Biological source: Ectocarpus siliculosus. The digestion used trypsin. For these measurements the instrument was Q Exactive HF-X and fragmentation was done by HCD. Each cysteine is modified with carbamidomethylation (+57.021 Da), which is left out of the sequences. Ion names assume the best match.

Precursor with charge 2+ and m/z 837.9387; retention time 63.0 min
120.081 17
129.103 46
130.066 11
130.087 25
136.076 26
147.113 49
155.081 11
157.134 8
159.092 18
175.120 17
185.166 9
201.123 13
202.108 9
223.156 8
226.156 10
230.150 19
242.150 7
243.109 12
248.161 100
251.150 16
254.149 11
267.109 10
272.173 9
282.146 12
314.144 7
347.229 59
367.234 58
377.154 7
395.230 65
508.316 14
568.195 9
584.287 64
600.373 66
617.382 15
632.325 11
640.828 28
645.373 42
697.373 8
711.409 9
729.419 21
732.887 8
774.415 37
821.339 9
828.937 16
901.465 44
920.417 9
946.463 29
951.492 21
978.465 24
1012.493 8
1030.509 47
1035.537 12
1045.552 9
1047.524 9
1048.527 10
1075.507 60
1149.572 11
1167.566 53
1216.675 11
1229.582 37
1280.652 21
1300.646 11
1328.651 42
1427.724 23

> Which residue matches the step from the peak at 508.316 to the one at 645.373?
The separation is 137.057, consistent with histidine (H) at residue mass 137.059.

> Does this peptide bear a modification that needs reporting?
Yes. The peptide carries the following: cyclisation to pyroglutamate on the N-terminus.

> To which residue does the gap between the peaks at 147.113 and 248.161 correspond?
The separation is 101.048, consistent with threonine (T) at residue mass 101.048.

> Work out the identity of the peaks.
147.113 [y1 +K], 248.161 [y2 +T], 347.229 [y3 +V], 600.373 [y6 +PGV], 729.419 [y7 +E], 901.465 [y9 +GD], 1030.509 [y10 +E], 1167.566 [y11 +H], 584.287 [y11^2], 1280.652 [y12 +L], 640.828 [y12^2], 697.373 [y13^2 +I], 732.887 [y14^2 +A], 282.146 [b3 +[-17.0265]-QVA], 395.230 [b4 +I], 508.316 [b5 +L], 645.373 [b6 +H], 774.415 [b7 +E], 946.463 [b9 +GD], 1075.507 [b10 +E], 1229.582 [b12 +PG], 1328.651 [b13 +V], 1427.724 [b14 +V], 129.103 [y1-H2O], 130.087 [y1-NH3], 230.150 [y2-H2O], 711.409 [y7-H2O], 1012.493 [y10-H2O], 254.149 [a3], 367.234 [a4], 617.382 [a6], 828.937 [p-H2O^2], 155.081 [internal PG], 201.123 [internal VT], 223.156 [internal LH-CO], 251.150 [internal LH], 267.109 [internal HE]

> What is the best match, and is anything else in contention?
* [-17.0265]-QVAILHEGDEPGVVTK [99%]

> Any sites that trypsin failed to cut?
The peptide contains none.

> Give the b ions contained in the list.
b3, b4, b5, b6, b7, b9, b10, b12, b13 and b14.

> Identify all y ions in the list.
y1, y2, y3, y6, y7, y9, y10, y11, y12, y13 and y14.

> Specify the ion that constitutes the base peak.
That peak, m/z 248.161, is y2: the last 2 residues (TK), charge 1+.